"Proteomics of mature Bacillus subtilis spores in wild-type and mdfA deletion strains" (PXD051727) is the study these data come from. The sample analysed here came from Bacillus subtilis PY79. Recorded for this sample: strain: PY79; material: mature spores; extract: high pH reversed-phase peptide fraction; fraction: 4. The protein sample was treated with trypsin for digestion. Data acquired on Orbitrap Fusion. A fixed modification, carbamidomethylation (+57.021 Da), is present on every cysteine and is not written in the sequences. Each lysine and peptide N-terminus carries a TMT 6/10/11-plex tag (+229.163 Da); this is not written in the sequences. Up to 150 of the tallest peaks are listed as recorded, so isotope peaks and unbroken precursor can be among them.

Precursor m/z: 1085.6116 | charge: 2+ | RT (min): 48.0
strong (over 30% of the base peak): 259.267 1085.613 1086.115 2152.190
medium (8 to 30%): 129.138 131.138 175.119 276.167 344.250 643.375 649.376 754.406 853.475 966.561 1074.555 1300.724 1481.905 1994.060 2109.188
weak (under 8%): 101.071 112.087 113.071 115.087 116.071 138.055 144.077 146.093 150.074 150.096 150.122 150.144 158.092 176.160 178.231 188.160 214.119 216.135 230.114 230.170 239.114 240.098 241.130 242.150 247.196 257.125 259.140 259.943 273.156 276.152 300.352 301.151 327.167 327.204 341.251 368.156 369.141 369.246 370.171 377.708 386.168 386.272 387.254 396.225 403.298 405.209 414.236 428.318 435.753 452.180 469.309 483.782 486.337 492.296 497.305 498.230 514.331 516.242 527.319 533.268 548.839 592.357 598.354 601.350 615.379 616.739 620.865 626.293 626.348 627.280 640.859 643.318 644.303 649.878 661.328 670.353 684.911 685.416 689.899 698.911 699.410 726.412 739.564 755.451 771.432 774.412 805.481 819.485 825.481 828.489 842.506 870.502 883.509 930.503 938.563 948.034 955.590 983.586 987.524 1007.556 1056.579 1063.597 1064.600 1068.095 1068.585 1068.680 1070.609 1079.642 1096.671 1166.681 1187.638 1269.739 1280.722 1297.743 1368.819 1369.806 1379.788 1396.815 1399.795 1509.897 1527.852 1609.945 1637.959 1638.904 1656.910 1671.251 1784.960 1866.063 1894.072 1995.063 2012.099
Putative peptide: RQEQVLLSGGVIQQETR
Reliability: near certain, 99%
Could also be: none
Mods: only the fixed ones | Chemical formula: C89[13C]4H161N28[15N]O30 | Calculated mass: 2169.2069 Da | Matched intensity: 63% | Taxon: Bacillus subtilis | Measured neutral mass: 2169.209 Da | Residues whose order the peaks leave open: none
Assigned peaks:
101.071	Q immonium
112.087	R-NH3 immonium
129.138	tag reporter
131.138	tag reporter
158.092	y1-NH3+
175.119	y1+
214.119	int GGV
230.170	tag ion
242.150	int IQ
257.125	int QQ
259.140	y2-NH3+
276.167	y2+
301.151	int SGGV
327.204	int GGVI
368.156	int QEQ-H2O
386.168	int QEQ
386.272	b1+
405.209	y3+
486.337	a2+
497.305	b2-NH3+
514.331	b2+
516.242	y4-NH3+
533.268	y4+
592.357	b8++
615.379	a3+
620.865	b9++
626.348	b3-NH3+
640.859	b10-NH3++
643.318	y5-H2O+
643.375	b3+
644.303	y5-NH3+
649.376	b10++
649.878	b10++ isotope
661.328	y5+
689.899	b11-H2O++
698.911	b11++
699.410	b11++ isotope
754.406	b4-NH3+
755.451	b12++
771.432	b4+
774.412	y6+
819.485	b13++
842.506	a5+
853.475	b5-NH3+
870.502	b5+
883.509	b14++
930.503	y8+
948.034	b15++
955.590	a6+
966.561	b6-NH3+
983.586	b6+
987.524	y9+
1068.680	a7+
1074.555	y10+
1079.642	b7-NH3+
1085.613	precursor++
1086.115	precursor++ isotope
1096.671	b7+
1166.681	b8-NH3+
1187.638	y11+
1280.722	b10-NH3+
1297.743	b10+
1300.724	y12+
1368.819	a11+
1379.788	b11-NH3+
1396.815	b11+
1399.795	y13+
1481.905	a12+
1509.897	b12+
1527.852	y14+
1637.959	b13+
1784.960	y16+